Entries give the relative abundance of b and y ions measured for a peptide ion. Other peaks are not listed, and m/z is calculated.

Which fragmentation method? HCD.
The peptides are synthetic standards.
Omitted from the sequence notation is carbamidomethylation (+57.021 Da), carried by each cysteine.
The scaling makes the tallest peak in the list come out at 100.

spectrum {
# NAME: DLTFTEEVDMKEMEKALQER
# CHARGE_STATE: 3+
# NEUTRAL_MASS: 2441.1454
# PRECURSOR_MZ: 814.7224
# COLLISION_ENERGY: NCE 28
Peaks
175.119  40 (y1)
229.118  50 (b2)
330.166  30 (b3)
616.341  20 (y5)
696.852  10 (y11 2+)
754.366  20 (y12 2+)
803.900  20 (y13 2+)
868.421  30 (y14 2+)
932.943  60 (y15 2+)
983.466  100 (y16 2+)
1004.519  10 (y8)
1057.001  60 (y17 2+)
1107.525  60 (y18 2+)
}

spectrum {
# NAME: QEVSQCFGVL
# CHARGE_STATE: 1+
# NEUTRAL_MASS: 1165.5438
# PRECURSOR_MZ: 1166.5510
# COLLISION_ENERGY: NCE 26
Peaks
572.267  32 (b5)
595.291  35 (y5)
732.298  28 (b6)
879.367  38 (b7)
936.388  40 (b8)
1035.456  100 (b9)
}

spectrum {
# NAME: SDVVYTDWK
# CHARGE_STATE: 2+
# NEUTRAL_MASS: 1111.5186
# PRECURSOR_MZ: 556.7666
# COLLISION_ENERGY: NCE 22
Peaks
147.113  2 (y1)
203.066  25 (b2)
302.135  70 (b3)
333.192  11 (y2)
401.203  25 (b4)
448.219  5 (y3)
455.737  15 (y7 2+)
549.267  18 (y4)
564.266  5 (b5)
665.314  2 (b6)
712.330  100 (y5)
780.341  1 (b7)
811.398  77 (y6)
910.467  28 (y7)
1025.494  2 (y8)
}

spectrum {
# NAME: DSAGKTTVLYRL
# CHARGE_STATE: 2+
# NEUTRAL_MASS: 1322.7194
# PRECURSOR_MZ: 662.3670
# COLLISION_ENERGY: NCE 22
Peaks
203.066  3 (b2)
274.103  3 (b3)
288.203  8 (y2)
331.125  13 (b4)
451.266  12 (y3)
459.220  20 (b5)
497.308  8 (y8 2+)
525.819  29 (y9 2+)
560.267  16 (b6)
561.338  33 (y10 2+)
564.350  24 (y4)
596.820  41 (b11 2+)
604.854  100 (y11 2+)
760.384  12 (b8)
764.466  28 (y6)
865.514  74 (y7)
873.468  8 (b9)
993.609  6 (y8)
1036.531  4 (b10)
1050.631  11 (y9)
}

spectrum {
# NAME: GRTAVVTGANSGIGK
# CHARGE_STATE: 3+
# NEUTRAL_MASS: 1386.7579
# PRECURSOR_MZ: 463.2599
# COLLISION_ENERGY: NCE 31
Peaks
147.113  5 (y1)
204.134  18 (y2)
315.178  3 (b3)
317.218  5 (y3)
343.203  4 (b7 2+)
374.240  12 (y4)
386.215  16 (b4)
402.714  4 (y9 2+)
461.272  18 (y5)
485.283  100 (b5)
575.315  28 (y6)
584.352  58 (b6)
646.352  18 (y7)
685.399  6 (b7)
703.373  53 (y8)
742.421  10 (b8)
804.421  33 (y9)
813.458  4 (b9)
903.489  2 (y10)
1071.554  2 (b12)
}

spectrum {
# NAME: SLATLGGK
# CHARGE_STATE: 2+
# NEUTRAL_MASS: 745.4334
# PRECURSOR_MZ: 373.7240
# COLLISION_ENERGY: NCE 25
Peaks
147.113  1 (y1)
201.123  24 (b2)
204.134  3 (y2)
261.156  10 (y3)
272.160  3 (b3)
330.208  2 (y7 2+)
373.208  2 (b4)
374.240  9 (y4)
475.287  16 (y5)
546.325  100 (y6)
659.409  2 (y7)
}

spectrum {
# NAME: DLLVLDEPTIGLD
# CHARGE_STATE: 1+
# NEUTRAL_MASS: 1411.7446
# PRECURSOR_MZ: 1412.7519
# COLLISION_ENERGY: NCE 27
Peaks
229.118  6 (b2)
247.129  1 (y2)
304.150  1 (y3)
342.202  34 (b3)
417.234  8 (y4)
441.271  43 (b4)
518.282  1 (y5)
554.355  18 (b5)
615.335  100 (y6)
669.382  15 (b6)
744.377  7 (y7)
798.424  36 (b7)
895.477  2 (b8)
972.488  3 (y9)
996.525  9 (b9)
1071.557  2 (y10)
1109.609  6 (b10)
1166.630  5 (b11)
1279.714  1 (b12)
}

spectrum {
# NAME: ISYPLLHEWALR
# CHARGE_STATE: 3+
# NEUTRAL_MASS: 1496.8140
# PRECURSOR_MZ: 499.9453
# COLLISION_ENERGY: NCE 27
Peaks
175.119  2 (y1)
201.123  11 (b2)
288.203  1 (y2)
359.240  2 (y3)
406.214  4 (y6 2+)
462.756  6 (y7 2+)
519.298  4 (y8 2+)
545.319  5 (y4)
567.825  100 (y9 2+)
649.356  41 (y10 2+)
674.362  9 (y5)
692.872  47 (y11 2+)
811.421  16 (y6)
924.505  8 (y7)
1037.589  4 (y8)
1134.642  6 (y9)
}

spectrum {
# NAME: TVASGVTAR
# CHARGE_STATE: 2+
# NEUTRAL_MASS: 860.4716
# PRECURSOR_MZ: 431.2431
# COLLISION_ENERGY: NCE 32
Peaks
175.119  14 (y1)
201.123  28 (b2)
246.156  2 (y2)
272.160  3 (b3)
347.204  5 (y3)
416.214  1 (b5)
446.272  3 (y4)
503.294  11 (y5)
590.326  27 (y6)
661.363  100 (y7)
760.431  2 (y8)
}